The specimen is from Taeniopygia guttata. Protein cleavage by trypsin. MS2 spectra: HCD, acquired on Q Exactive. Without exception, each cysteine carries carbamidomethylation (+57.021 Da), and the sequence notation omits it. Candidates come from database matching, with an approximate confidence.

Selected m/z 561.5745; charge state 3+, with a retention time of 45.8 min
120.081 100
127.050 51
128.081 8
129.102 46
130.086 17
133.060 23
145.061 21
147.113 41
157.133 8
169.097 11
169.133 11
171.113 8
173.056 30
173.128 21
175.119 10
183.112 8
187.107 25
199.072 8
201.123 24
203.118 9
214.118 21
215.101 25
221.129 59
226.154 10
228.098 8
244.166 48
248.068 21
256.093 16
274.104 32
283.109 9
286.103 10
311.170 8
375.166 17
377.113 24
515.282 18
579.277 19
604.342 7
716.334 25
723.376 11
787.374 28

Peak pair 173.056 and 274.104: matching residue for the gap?
The interval measures 101.048 and matches threonine (T), residue mass 101.048.

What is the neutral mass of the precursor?
Taking the proton mass 1.00728 off the m/z and then multiplying by 3 gives 1681.702 Da.

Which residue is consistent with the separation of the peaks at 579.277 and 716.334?
Delta = 137.057; match: histidine (H) (residue mass 137.059).

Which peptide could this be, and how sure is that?
GDTFSCEVAHSTM[+15.9949]PK
Estimated confidence: 0.99
Runners-up: nothing close

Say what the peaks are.
| m/z | ion |
|---|---|
| 120.081 | F immonium |
| 129.102 | y(1)-H2O |
| 130.086 | y(1)-NH3 |
| 145.061 | a(2) |
| 147.113 | y(1) |
| 171.113 | internal VA |
| 173.056 | b(2) |
| 226.154 | y(2)-H2O |
| 244.166 | y(2) |
| 248.068 | internal SC |
| 256.093 | b(3)-H2O |
| 274.104 | b(3) |
| 377.113 | internal SCE |
| 515.282 | y(5)-CH4SO |
| 579.277 | y(5) |
| 716.334 | y(6) |
| 723.376 | y(7)-CH4SO |
| 787.374 | y(7) |

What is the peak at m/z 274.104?
It is b(3) at m/z 274.104: the first 3 residues (GDT), charge 1+.

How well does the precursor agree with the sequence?
Theoretical m/z = 561.5765, thus error = -3.5 ppm.

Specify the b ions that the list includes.
b2 and b3.

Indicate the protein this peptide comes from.
Beta-2-microglobulin (B2M, H0Z2F3), residues 96 to 110 (not unique: other genes encoding it, 4).